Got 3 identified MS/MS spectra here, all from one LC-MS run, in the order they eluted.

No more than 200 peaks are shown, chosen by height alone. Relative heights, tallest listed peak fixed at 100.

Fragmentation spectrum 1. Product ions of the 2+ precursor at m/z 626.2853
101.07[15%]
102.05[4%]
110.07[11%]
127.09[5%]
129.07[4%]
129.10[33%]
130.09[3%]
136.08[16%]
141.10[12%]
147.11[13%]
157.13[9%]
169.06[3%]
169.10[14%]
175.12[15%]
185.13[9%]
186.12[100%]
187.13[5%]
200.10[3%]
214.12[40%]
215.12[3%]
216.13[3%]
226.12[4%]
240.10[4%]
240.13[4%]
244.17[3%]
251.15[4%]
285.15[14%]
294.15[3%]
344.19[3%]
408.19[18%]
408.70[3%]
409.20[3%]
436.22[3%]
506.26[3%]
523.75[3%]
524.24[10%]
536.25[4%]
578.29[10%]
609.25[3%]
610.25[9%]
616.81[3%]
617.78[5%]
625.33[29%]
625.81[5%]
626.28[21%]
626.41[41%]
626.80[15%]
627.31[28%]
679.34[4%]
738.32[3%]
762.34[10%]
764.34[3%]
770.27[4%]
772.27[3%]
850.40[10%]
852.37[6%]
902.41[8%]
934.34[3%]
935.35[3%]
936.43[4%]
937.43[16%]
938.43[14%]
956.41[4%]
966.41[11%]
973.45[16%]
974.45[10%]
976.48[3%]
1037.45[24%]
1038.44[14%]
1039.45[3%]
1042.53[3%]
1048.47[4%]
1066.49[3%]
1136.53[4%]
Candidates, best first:
* NVANNC(cam)GINM(ox)K as its M+1 isotope [almost certain]
Formula: C48H83N17O18S2; Share of listed intensity explained: 42%; Cleavages seen: 9 of 10; Source protein: Protein kinase C (A0A7M7M2H5); Location: 305-315; Protein's organism: Nasonia vitripennis; Observed mass: 1250.556 Da (M+1 peak); Stretches of unproven order: G7-I8
Fragment ions: 129.10 is y(1)-H2O | 130.09 is y(1)-NH3 | 147.11 is y(1) | 186.12 is a(2) | 187.13 is a(2) iso1 | 214.12 is b(2) | 215.12 is b(2) iso1 | 285.15 is b(3) | 294.15 is y(2) | 344.19 is y(3)-CH4SO | 408.19 is y(3) | 409.20 is y(3) iso1 | 578.29 is y(5) | 738.32 is y(6) | 852.37 is y(7) | 966.41 is y(8) | 973.45 is y(9)-CH4SO | 974.45 is y(9)-CH4SO iso1 | 1037.45 is y(9) | 1136.53 is y(10)

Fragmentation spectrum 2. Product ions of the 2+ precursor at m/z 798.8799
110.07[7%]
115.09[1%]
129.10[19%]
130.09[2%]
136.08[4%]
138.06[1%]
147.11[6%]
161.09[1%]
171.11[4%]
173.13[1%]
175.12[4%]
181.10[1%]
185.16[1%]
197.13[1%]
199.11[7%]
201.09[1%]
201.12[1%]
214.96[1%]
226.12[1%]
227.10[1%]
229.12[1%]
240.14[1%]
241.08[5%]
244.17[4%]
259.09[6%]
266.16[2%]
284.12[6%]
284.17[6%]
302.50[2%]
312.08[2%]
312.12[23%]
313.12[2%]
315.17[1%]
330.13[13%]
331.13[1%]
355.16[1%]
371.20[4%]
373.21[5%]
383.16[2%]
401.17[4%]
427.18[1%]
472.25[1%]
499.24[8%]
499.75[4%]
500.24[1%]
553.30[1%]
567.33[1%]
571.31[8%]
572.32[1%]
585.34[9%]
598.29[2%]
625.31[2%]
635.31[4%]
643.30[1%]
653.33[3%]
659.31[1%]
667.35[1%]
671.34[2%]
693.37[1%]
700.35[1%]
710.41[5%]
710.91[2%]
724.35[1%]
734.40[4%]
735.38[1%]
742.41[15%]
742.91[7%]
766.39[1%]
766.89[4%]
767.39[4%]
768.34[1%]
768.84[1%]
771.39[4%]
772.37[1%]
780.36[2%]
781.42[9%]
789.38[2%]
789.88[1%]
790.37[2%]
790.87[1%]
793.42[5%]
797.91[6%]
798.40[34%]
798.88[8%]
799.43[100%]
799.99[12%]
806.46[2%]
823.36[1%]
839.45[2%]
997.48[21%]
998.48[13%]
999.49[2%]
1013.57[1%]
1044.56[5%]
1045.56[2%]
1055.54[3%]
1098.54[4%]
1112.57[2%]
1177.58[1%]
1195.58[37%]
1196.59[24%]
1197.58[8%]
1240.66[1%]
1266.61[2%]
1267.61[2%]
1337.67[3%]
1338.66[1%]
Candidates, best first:
* EEAAPTPEAEPTPEK as its M+1 isotope [almost certain]
Formula: C68H106N16O28; Share of listed intensity explained: 44%; Cleavages seen: 10 of 14; Source protein: EF-hand domain-containing protein (100115182, K7IPE2); Location: 19-33; Protein's organism: Nasonia vitripennis; Observed mass: 1595.745 Da (M+1 peak); Stretches of unproven order: P7-E8, P11-T12, P13-E14
Fragment ions: 129.10 is y(1)-H2O | 130.09 is y(1)-NH3 | 147.11 is y(1) | 171.11 is internal PT-CO | 181.10 is internal PT-H2O | 199.11 is internal PT | 201.09 is internal EA | 227.10 is internal PE | 240.14 is internal AAP | 241.08 is b(2)-H2O | 259.09 is b(2) | 312.12 is b(3)-H2O | 313.12 is b(3)-H2O iso1 | 330.13 is b(3) | 373.21 is y(3) | 383.16 is b(4)-H2O | 401.17 is b(4) | 427.18 is internal PEAE | 499.24 is y(9)++ | 499.75 is y(9)++ iso1 | 553.30 is y(5)-H2O | 571.31 is y(5) | 598.29 is y(11)++ | 625.31 is y(12)-NH3++ | 700.35 is y(6) | 771.39 is y(7) | 789.38 is parent-H2O++ | 789.88 is parent-H2O++ iso1 | 790.37 is parent-H2O++ iso2 | 790.87 is parent-H2O++ iso3 | 997.48 is y(9) | 998.48 is y(9) iso1 | 999.49 is y(9) iso2 | 1098.54 is y(10) | 1177.58 is y(11)-H2O | 1195.58 is y(11) | 1196.59 is y(11) iso1 | 1197.58 is y(11) iso2 | 1266.61 is y(12) | 1267.61 is y(12) iso1 | 1337.67 is y(13) | 1338.66 is y(13) iso1

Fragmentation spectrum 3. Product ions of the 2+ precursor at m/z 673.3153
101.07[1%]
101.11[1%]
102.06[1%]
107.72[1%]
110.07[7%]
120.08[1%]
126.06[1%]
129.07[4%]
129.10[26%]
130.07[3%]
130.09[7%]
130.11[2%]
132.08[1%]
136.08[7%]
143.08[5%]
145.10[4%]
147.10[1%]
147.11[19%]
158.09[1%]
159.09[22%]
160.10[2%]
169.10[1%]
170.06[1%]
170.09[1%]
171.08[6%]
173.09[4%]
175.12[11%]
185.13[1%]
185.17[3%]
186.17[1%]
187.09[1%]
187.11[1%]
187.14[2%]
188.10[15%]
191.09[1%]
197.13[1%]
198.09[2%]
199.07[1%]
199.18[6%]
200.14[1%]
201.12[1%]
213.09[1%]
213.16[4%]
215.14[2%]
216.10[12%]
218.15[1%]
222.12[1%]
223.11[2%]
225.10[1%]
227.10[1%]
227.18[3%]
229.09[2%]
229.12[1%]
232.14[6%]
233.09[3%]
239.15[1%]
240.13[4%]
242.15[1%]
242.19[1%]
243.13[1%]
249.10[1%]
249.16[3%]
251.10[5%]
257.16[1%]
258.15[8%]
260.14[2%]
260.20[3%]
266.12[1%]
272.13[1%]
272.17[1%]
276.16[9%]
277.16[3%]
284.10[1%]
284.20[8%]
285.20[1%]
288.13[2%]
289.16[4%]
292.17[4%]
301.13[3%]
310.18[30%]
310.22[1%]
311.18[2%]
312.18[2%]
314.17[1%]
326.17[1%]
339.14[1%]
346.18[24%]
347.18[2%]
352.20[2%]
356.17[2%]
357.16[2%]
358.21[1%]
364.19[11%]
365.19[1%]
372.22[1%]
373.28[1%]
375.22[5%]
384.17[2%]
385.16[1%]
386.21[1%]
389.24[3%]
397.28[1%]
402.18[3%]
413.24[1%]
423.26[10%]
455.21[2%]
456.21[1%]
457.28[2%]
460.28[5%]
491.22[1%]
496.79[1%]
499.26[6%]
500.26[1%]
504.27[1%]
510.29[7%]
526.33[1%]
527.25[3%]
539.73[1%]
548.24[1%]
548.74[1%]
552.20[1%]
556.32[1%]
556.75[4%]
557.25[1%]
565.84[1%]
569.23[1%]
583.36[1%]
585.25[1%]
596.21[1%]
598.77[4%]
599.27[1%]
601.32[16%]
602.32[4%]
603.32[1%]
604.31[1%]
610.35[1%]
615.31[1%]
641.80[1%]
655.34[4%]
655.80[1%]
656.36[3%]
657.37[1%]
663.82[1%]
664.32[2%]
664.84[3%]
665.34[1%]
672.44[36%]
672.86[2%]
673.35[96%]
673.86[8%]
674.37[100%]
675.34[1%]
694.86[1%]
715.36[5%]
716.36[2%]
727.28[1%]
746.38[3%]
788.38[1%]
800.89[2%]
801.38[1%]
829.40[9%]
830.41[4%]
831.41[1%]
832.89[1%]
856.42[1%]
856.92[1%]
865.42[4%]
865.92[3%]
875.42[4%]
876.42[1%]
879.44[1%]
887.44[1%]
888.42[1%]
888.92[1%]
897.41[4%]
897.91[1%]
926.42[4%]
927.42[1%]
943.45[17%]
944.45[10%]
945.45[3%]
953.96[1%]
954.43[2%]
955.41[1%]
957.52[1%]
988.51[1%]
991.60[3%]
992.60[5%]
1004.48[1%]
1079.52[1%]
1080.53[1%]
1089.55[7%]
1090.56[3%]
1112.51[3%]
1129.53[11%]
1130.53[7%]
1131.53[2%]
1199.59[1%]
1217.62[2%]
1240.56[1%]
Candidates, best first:
* NTWNNNPEVEK as its M+1 isotope [almost certain]
Formula: C57H85N17O21; Share of listed intensity explained: 29%; Cleavages seen: 9 of 10; Source protein: Small ribosomal subunit protein mS39 (100121935, A0A7M7LMC5); Location: 200-210; Protein's organism: Nasonia vitripennis; Observed mass: 1344.616 Da (M+1 peak); Stretches of unproven order: N1-T2
Fragment ions: 101.11 is Imm-K | 102.06 is Imm-E | 129.10 is y(1)-H2O | 130.09 is y(1)-NH3 | 130.11 is y(1)-H2O iso1 | 147.11 is y(1) | 159.09 is Imm-W | 160.10 is Imm-W iso1 | 188.10 is a(2) | 198.09 is b(2)-H2O | 199.07 is b(2)-NH3 | 216.10 is b(2) | 258.15 is y(2)-H2O | 276.16 is y(2) | 277.16 is y(2) iso1 | 326.17 is internal PEV | 375.22 is y(3) | 384.17 is b(3)-H2O | 402.18 is b(3) | 504.27 is y(4) | 556.75 is y(9)-NH3++ | 557.25 is y(9)-NH3++ iso1 | 601.32 is y(5) | 602.32 is y(5) iso1 | 663.82 is parent-H2O++ | 664.32 is parent-H2O++ iso1 | 715.36 is y(6) | 716.36 is y(6) iso1 | 727.28 is b(6)-NH3 | 829.40 is y(7) | 926.42 is y(8)-NH3 | 927.42 is y(8)-NH3 iso1 | 943.45 is y(8) | 944.45 is y(8) iso1 | 945.45 is y(8) iso2 | 1112.51 is y(9)-NH3 | 1129.53 is y(9) | 1130.53 is y(9) iso1 | 1131.53 is y(9) iso2

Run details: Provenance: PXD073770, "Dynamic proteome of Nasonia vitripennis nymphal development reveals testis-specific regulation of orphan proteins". Material from Nasonia vitripennis was analysed. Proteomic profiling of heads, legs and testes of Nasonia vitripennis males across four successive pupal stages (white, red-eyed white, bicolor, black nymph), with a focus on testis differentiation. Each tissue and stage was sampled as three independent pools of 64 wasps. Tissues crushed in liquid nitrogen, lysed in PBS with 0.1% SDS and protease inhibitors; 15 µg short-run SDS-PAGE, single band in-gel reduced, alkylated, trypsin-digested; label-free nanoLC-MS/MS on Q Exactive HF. The digesting enzyme was trypsin. Data were collected on Q Exactive HF.